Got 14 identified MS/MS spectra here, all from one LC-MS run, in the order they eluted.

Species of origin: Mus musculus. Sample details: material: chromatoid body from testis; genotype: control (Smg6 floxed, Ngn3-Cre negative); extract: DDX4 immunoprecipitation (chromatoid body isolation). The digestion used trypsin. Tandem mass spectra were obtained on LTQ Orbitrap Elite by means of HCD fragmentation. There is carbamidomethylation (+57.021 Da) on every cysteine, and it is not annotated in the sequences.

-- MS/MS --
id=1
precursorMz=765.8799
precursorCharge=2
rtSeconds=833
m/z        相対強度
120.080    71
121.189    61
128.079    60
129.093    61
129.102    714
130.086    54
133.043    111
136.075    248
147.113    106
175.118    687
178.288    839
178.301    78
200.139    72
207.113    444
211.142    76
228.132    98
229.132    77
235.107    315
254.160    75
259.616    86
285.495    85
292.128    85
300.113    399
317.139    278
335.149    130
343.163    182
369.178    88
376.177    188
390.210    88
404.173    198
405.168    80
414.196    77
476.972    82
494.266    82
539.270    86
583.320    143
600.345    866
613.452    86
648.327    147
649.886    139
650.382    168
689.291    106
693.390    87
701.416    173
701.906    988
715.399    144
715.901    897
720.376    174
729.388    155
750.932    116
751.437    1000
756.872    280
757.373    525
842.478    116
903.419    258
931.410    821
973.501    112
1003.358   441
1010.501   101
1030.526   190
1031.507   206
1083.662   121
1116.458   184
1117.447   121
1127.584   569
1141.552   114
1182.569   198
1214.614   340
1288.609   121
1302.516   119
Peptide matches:
1. CRSPGMLEPLGSAR: confident
Formula: C62H107N21O20S2
Ions assigned:
y6: 600.35
b8: 931.41
y1: 175.12
y11: 1127.58
p-17^2: 757.37
b2-17: 300.11
y12: 1214.61
p-18^2: 756.87
b2: 317.14
a8: 903.42
b3: 404.17
y10: 1030.53
a3: 376.18
y7: 729.39
y6-17: 583.32
y8: 842.48
b10: 1141.55
y9: 973.50
a1: 133.04
b6: 689.29
y4: 390.21
y2-17: 229.13

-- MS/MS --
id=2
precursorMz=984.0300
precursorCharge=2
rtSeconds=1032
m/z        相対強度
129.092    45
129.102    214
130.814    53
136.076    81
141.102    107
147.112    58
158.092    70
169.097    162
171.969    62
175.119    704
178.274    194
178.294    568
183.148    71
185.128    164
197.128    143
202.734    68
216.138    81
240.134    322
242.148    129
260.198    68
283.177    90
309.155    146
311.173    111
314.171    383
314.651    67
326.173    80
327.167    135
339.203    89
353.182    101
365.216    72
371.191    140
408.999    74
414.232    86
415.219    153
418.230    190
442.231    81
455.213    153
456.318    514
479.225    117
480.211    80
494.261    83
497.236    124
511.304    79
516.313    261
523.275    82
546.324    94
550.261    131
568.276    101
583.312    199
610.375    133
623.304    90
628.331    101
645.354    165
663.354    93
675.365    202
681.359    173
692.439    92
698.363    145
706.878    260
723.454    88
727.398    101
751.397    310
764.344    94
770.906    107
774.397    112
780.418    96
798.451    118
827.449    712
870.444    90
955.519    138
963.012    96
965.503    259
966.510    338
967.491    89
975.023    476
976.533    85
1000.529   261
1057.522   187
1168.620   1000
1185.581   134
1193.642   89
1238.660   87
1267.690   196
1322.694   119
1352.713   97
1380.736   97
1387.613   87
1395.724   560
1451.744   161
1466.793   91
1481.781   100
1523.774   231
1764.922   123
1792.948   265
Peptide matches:
1. LAEIGAPIQGSREELVER: probable
Formula: C84H143N25O29
Ions assigned:
y15^2: 827.45
y1: 175.12
y12-17: 1395.72
p-18^2: 975.02
b3: 314.17
b17: 1792.95
y4: 516.31
y12^2: 706.88
y14-17: 1523.77
y9-17: 1057.52
y5: 645.35
b2: 185.13
b14: 1451.74
y12-17^2: 698.36
AEIG internal: 371.19
y10-17: 1185.58
IGA internal: 242.15
y16-18: 1764.92
b13: 1322.69
y6: 774.40
y14^2: 770.91
y5-17: 628.33
PIQ internal: 339.20
y1-17: 158.09

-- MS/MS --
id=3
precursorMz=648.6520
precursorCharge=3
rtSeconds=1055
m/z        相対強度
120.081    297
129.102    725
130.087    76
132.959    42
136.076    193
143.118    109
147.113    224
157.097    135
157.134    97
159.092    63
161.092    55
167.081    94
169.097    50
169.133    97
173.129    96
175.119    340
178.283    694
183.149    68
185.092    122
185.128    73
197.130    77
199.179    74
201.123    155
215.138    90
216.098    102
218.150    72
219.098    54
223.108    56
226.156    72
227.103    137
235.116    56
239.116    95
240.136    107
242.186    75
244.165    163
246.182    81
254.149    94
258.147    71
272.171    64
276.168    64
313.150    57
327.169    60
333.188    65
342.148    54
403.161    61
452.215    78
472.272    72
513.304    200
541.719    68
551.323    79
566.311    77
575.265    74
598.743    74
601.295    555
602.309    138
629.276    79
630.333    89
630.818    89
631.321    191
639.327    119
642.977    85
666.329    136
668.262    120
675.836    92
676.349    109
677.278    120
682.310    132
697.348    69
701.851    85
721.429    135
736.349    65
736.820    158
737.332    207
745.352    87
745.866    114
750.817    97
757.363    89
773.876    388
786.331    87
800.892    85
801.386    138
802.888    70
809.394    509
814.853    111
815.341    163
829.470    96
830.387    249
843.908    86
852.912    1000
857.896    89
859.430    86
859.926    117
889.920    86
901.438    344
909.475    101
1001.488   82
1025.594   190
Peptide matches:
1. AAPSAGSAAAAAEEEESRLR: probable
Formula: C78H130N26O32
Ions assigned:
y17^2: 852.91
y18^3: 601.30
y16^2: 809.39
y15^2: 773.88
y18^2: 901.44
y1: 175.12
y16-17^2 iso1: 801.39
y12^2: 666.33
b3: 240.14
SAG internal: 216.10
y11^2: 630.82
y17-18^2: 843.91
p-17^3: 642.98
y16-17^2: 800.89
y13^2: 701.85
b4: 327.17
PSAG internal: 313.15

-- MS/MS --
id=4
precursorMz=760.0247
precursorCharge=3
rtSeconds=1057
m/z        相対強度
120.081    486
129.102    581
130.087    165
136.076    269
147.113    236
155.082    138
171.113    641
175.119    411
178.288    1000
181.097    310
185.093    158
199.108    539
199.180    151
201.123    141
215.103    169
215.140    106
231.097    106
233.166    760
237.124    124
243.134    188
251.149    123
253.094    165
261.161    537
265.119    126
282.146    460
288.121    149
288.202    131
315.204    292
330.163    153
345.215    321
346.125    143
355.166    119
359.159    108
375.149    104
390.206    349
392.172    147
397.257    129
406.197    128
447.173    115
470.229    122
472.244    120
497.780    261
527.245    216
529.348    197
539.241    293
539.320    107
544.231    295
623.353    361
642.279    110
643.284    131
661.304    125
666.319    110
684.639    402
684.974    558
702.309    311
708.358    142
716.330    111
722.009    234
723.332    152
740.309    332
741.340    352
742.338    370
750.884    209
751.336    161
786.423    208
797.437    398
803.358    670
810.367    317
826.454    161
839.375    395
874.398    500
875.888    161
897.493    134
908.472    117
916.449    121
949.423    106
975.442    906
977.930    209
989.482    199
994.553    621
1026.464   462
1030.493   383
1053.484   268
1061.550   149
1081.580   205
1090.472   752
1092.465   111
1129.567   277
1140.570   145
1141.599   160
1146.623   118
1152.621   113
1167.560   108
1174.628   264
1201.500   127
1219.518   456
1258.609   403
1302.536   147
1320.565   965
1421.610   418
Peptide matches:
1. IIPGFMCQGGDFTRHNGTGGR: probable
Formula: C96H148N32O29S2
Ions assigned:
y19^3 iso1: 684.97
imm F: 120.08
y19^2: 1026.46
y1: 175.12
y19^3: 684.64
y15^2: 810.37
y18^2: 977.93
y16^2: 875.89
a2: 199.18
y13^2: 666.32
y17^2: 949.42

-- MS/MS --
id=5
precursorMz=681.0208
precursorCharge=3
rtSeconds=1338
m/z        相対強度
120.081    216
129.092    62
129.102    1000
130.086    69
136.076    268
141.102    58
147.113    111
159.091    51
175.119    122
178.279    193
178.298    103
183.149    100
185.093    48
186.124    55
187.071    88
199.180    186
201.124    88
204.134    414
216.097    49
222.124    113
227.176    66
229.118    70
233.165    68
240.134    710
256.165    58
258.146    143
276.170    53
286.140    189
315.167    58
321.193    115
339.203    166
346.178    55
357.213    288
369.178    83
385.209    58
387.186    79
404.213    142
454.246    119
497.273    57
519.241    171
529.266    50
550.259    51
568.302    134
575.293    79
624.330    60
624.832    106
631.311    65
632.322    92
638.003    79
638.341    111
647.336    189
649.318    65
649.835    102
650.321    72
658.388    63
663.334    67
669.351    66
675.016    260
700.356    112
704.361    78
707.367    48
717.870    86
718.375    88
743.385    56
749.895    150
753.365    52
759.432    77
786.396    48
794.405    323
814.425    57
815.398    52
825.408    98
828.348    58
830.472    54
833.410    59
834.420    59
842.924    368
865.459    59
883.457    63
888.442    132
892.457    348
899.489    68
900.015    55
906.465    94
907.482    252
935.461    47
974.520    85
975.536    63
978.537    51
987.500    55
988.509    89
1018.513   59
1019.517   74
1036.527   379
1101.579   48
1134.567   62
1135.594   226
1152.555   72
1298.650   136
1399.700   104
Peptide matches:
1. EKVGEVTYVELFKDAEGK: confident
Formula: C92H145N21O31
Ions assigned:
y1-18: 129.10
b2-18: 240.13
y2: 204.13
y9: 1036.53
y15^2: 842.92
y16^2: 892.46
y7: 794.41
b3: 357.21
imm Y: 136.08
p-18^3: 675.02
y8: 907.48
y10: 1135.59
imm F: 120.08
VGE internal: 286.14
y6: 647.34
y5: 519.24
b3-18: 339.20
y13^2: 749.90
b2: 258.15
y4: 404.21
y11: 1298.65
y10^2: 568.30
b8-18: 888.44
y8^2: 454.25
y12^2: 700.36
y1: 147.11
y17^3 iso1: 638.34
y12: 1399.70
y11^2: 649.84
b8: 906.47
b9-17: 988.51
GE internal: 187.07
VT internal: 201.12
y17^3: 638.00
y4-17: 387.19
y9-17: 1019.52
EV internal: 229.12
y1-17: 130.09
y16-18^2: 883.46
b10: 1134.57
b11^2: 624.33
y15-17^2: 834.42
y9-18: 1018.51
y3-18: 315.17
VGEV internal: 385.21
b7: 743.39
y2-18: 186.12
FK internal: 276.17

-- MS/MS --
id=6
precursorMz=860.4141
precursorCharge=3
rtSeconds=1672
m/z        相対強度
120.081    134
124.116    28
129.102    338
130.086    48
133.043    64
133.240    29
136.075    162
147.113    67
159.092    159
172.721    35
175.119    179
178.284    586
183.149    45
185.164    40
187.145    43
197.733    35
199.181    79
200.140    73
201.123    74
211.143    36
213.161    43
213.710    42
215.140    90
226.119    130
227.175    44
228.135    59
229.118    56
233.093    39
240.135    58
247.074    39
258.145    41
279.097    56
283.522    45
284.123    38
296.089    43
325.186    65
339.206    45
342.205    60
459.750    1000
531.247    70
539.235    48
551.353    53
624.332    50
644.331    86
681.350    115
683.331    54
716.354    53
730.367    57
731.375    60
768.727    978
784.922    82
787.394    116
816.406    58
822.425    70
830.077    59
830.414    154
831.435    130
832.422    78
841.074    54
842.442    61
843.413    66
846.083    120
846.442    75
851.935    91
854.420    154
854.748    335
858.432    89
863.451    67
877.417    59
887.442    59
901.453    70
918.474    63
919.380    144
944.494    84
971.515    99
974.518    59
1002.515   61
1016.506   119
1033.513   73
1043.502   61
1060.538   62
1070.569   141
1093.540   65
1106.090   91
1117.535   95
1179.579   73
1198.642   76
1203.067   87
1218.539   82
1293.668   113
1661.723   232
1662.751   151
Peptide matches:
1. CDMRENLWLNLTDGSILCGRR: probable
Formula: C106H175N35O34S3
Ions assigned:
y8^2: 459.75
y19^3: 768.73
p-17^3: 854.75
b13: 1661.72
y1: 175.12
imm W: 159.09
p-18^3: 854.42
b7: 919.38
y9-17: 1016.51
y12^2: 681.35
y10-17: 1117.54
b20^2: 1203.07
y5-17: 644.33
y16^2: 944.49
b9: 1218.54
y9: 1033.51
y4-17: 531.25
y14-17^2: 822.43
y8-17: 901.45
a1: 133.04
GSI-18 internal: 240.14
y11^2: 624.33
GSI internal: 258.15

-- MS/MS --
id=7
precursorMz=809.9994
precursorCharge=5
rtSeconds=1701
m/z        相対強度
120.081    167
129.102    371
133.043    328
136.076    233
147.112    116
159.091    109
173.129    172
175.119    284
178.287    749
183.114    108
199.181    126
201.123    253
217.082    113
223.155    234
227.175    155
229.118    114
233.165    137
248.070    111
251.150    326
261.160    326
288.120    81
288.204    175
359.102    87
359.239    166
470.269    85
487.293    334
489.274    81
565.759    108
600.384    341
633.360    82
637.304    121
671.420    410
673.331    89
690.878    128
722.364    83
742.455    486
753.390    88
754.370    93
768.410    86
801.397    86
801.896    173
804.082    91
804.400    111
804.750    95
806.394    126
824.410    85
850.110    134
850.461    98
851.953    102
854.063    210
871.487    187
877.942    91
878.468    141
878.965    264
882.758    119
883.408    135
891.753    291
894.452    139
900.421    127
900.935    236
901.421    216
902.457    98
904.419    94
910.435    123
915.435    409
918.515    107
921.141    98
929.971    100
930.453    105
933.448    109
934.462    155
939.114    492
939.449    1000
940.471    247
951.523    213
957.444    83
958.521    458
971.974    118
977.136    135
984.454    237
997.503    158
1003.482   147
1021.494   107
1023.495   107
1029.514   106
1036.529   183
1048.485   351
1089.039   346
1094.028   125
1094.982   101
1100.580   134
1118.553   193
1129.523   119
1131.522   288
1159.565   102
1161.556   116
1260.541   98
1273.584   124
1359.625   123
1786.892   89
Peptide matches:
1. NMKLADDVDLEQVANETHGHVGADLAALCSEAALQAIR: probable
Formula: C169H277N51O60S2
Ions assigned:
b27^3 iso1: 939.45
b27^3: 939.11
y7: 742.46
y9: 958.52
y6: 671.42
b26^3: 915.44
y5: 600.38
y4: 487.29
imm C(cam): 133.04
b25^3: 891.75
y1: 175.12
b9-18: 984.45
b24^3: 854.06
y10: 1118.55
y8: 871.49
y2: 288.20
y3: 359.24
b18-18^2: 1003.48
p-18^5: 806.39
b6: 673.33
y4-17: 470.27
SEA internal: 288.12

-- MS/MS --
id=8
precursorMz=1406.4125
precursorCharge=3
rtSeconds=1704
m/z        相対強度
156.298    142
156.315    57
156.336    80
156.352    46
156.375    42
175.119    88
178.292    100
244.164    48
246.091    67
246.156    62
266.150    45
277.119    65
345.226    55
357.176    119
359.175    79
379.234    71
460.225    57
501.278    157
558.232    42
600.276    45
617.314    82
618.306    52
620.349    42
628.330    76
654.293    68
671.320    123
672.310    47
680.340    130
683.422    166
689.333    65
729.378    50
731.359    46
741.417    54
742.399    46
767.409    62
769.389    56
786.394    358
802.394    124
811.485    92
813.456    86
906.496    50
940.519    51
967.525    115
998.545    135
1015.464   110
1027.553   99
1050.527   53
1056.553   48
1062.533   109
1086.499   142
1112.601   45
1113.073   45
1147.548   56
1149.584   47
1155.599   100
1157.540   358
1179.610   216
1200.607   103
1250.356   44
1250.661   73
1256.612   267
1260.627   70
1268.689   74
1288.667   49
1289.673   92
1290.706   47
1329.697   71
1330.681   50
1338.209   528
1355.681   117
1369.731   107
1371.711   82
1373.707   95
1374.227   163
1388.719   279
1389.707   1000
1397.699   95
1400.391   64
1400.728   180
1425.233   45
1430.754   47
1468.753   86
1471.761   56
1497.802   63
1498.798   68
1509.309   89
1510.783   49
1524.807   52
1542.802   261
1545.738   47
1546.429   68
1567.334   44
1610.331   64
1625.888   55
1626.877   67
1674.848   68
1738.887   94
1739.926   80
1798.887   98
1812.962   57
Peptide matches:
1. INELTGIKESDTGLAPPALWDLAADKQTLQSEQPLQVAR: confident
Formula: C185H302N50O62
Ions assigned:
y24^2: 1338.21
b15: 1542.80
p-17^3: 1400.73
y6: 683.42
b9: 998.55
PPALWD internal: 680.34
b13-17^2: 671.32
b3: 357.18
y12: 1369.73
b11: 1200.61
y10: 1155.60
y9: 1027.55
y25^2: 1373.71
y32^2: 1738.89
y23^2: 1289.67
y7: 811.49
y28^2: 1509.31
y1: 175.12
y14^2: 813.46
b6: 628.33
y11: 1268.69
y11-18: 1250.66
LAPP internal: 379.23
y24-17^2: 1329.70
y31^2: 1674.85
y13 iso1: 1498.80
p-18^3: 1400.39
y30^2: 1610.33
y13: 1497.80
y2: 246.16
b14: 1471.76
y3: 345.23
y14: 1625.89
b7: 741.42
b15-18: 1524.81
y8: 940.52
y16^2: 906.50
APP internal: 266.15

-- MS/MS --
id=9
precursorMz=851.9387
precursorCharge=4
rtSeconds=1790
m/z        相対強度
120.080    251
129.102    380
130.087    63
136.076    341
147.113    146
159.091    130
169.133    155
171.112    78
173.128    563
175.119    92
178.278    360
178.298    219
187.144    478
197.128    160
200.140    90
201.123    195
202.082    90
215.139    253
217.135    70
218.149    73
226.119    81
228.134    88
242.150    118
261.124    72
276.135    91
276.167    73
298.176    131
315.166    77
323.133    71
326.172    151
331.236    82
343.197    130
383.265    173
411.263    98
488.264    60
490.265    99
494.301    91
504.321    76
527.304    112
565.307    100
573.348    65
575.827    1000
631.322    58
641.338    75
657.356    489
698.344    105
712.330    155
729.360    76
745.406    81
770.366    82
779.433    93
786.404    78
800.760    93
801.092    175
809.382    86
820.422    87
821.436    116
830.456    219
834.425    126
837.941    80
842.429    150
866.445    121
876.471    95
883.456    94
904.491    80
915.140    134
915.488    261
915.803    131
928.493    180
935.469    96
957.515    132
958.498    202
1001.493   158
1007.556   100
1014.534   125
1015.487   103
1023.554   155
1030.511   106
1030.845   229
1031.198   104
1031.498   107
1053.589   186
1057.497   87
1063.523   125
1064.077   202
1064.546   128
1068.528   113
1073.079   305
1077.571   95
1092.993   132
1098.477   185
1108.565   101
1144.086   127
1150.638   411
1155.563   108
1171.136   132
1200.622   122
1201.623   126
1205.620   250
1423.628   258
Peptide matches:
1. TIQFVDWCPTGFKVGINYQPPTVVPGGDLAK: probable
Formula: C158H238N38O44S
Ions assigned:
y12^2: 575.83
y7: 657.36
a2: 187.14
y12: 1150.64
y1-18: 129.10
imm Y: 136.08
b2: 215.14
imm F: 120.08
y2-17: 201.12
y11: 1053.59
b2-18: 197.13
b3-17: 326.17
y1: 147.11
PTV internal: 298.18
imm W: 159.09
b3: 343.20
y11^2: 527.30
b4: 490.27
y2-18: 200.14
y3: 331.24
y18-17^2: 904.49
y2: 218.15
y1-17: 130.09

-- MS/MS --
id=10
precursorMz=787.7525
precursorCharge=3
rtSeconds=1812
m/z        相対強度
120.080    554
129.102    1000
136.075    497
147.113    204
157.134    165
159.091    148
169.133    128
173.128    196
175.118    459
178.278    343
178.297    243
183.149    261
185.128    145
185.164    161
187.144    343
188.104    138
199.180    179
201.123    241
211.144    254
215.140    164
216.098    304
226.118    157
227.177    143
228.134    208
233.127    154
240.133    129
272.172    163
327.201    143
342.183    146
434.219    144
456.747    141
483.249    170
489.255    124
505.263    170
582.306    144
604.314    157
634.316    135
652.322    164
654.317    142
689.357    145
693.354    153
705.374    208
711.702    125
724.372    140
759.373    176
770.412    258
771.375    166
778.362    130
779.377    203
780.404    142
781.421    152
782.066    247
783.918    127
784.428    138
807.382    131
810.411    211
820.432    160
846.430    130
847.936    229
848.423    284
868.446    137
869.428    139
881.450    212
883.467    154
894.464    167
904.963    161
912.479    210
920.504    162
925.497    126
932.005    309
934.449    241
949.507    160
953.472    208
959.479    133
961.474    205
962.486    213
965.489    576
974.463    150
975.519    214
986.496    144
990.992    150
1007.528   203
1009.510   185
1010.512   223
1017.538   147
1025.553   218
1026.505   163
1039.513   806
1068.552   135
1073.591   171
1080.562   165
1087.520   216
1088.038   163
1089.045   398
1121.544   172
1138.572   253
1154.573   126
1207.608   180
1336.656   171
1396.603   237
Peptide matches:
1. SALRELNQIEAELNKYWQR: probable
Formula: C104H165N31O32
Ions assigned:
imm Y: 136.08
y1: 175.12
p-17^3: 782.07
b8: 912.48
y7: 1007.53
y9: 1207.61
y10: 1336.66
y6: 894.46
y4: 652.32
y9^2: 604.31
imm W: 159.09
y5: 780.40
b8^2: 456.75
b7: 784.43
y13^2: 846.43
y3: 489.26

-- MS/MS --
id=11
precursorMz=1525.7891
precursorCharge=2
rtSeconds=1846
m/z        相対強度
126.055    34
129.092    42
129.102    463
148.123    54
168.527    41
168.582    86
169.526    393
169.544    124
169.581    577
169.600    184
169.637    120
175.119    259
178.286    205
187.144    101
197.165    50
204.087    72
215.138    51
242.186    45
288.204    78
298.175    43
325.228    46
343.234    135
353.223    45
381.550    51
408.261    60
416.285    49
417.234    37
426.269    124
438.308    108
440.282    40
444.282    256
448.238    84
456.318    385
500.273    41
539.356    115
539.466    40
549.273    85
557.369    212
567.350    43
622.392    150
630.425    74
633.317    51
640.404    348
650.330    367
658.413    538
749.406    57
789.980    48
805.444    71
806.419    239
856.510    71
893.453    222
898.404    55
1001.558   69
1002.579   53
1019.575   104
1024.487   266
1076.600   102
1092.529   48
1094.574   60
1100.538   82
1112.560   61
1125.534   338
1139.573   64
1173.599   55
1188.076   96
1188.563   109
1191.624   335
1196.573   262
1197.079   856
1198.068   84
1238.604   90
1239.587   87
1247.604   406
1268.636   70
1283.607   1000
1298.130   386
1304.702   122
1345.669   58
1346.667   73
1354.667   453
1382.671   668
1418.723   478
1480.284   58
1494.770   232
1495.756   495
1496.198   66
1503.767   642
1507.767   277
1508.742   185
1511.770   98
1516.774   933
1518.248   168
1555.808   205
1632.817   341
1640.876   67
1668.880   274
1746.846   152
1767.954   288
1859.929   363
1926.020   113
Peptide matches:
1. TLKLTTPTYGDLNHLVSATMSGVTTCLR: confident
Formula: C131H220N36O43S2
Ions assigned:
y12: 1283.61
p-18^2: 1516.77
y22^2: 1197.08
y13: 1382.67
b6: 658.41
y14: 1495.76
y26^2: 1418.72
y25^2: 1354.67
y23^2: 1247.60
y24^2: 1298.13
b4: 456.32
y5: 650.33
y17: 1859.93
b6-18: 640.40
y15: 1632.82
y10: 1125.53
b11: 1191.62
b16: 1767.95
b15: 1668.88
y9: 1024.49
y11: 1196.57
y1: 175.12
KLTT internal: 444.28
y7: 806.42
y8: 893.45
b5: 557.37
b14: 1555.81
y16: 1746.85
b3: 343.23
b12: 1304.70
b5-18: 539.36
b18: 1926.02
y22-17^2: 1188.56
b4-18: 438.31
b9: 1019.58
b10: 1076.60
a2: 187.14
y22-18^2: 1188.08
y23-18^2: 1238.60
y4: 549.27
y3: 448.24
y2: 288.20
b8: 856.51
b9-18: 1001.56
y25-18^2: 1345.67
y6: 749.41
b11-18: 1173.60
b2: 215.14
b3-18: 325.23
LK internal: 242.19

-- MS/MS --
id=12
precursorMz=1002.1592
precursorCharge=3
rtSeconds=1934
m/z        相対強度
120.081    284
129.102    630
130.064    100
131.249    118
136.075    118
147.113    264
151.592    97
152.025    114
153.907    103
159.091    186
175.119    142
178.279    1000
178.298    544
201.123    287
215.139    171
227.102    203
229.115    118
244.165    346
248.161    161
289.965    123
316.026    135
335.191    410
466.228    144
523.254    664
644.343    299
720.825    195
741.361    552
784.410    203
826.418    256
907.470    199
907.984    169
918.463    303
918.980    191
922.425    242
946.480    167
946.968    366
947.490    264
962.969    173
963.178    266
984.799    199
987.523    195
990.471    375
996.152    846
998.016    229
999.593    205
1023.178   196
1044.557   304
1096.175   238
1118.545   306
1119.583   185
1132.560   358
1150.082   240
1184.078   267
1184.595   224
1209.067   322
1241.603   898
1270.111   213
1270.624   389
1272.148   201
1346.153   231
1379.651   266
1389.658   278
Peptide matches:
1. ARGGNIGDGGGAADRVINQILTEMDGMSTK: probable
Formula: C121H206N40O45S2
Ions assigned:
b25^2: 1241.60
p-18^3: 996.15
y5: 523.25
y1-18: 129.10
b8: 741.36
y3: 335.19
b26^2 iso1: 1270.62
y22^2: 1132.56
y16^2: 918.46
b24^2: 1184.08
y1: 147.11
b18^2: 826.42
b26^2: 1270.11
y2: 248.16
y4: 466.23

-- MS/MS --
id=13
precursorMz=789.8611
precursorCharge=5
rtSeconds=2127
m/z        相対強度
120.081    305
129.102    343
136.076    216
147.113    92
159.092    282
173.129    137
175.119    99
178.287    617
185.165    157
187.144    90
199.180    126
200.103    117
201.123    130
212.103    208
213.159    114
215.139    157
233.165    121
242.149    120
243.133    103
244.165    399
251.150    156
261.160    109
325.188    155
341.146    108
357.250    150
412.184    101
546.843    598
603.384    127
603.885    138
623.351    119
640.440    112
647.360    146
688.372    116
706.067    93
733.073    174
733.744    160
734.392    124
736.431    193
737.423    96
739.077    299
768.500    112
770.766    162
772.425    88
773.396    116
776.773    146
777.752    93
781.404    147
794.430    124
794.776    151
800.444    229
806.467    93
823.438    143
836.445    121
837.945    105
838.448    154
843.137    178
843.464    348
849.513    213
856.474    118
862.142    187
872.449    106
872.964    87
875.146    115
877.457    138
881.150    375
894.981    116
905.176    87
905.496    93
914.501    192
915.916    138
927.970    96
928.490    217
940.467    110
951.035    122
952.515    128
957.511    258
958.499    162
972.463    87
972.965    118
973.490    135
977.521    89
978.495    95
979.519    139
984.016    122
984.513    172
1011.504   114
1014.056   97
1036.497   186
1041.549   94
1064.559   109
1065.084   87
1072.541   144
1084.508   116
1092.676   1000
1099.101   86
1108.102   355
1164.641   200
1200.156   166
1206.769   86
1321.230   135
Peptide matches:
1. HLQLAIRNDEELNKLLGGVTIAQGGVLPNIQAVLLPK: probable
Formula: C177H302N50O51
Ions assigned:
y10: 1092.68
y10^2: 546.84
y2: 244.17
b25^3: 881.15
b20^2: 1108.10
b23^3 iso1: 843.46
y1-18: 129.10
b20^3: 739.08
b22^3: 800.44
b21^2: 1164.64
b24^3: 862.14
b23^3: 843.14
b2: 251.15
LPN internal: 325.19
b14^2 iso1: 838.45
y3: 357.25
b21^3: 776.77
y11^2 iso1: 603.89
b25^2: 1321.23
y11^2: 603.38
b16^2: 951.04
PNIQAV internal: 623.35
y6: 640.44
y7: 768.50
b14^2: 837.95
y1: 147.11
b20-18^2: 1099.10

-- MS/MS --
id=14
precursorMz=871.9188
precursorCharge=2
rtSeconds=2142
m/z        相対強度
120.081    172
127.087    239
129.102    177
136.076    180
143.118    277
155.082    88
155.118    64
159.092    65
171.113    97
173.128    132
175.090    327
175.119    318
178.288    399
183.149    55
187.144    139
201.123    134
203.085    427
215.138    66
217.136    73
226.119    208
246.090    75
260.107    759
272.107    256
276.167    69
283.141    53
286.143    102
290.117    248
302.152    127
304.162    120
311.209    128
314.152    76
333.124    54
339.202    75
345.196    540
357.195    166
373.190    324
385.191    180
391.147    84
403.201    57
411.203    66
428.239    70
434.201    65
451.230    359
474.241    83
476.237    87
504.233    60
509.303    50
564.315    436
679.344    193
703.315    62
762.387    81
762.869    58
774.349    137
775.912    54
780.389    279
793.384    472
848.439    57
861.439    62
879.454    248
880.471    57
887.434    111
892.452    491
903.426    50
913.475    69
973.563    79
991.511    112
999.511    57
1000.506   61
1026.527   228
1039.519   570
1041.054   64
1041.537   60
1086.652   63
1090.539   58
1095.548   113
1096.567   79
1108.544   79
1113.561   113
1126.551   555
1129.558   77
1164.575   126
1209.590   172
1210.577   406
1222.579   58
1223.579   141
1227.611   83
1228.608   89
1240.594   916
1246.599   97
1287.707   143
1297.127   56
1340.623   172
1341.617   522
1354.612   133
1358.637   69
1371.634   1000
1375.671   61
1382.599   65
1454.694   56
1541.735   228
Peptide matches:
1. ISMADVKFSFQCPGR: probable
Formula: C76H119N21O22S2
Ions assigned:
b10: 1126.55
b8: 892.45
y1: 175.12
b4-18: 385.19
y11: 1340.62
imm F: 120.08
b2: 201.12
a2: 173.13
b10-18: 1108.54
b3-18: 314.15
y13-18^2: 762.87
b4: 403.20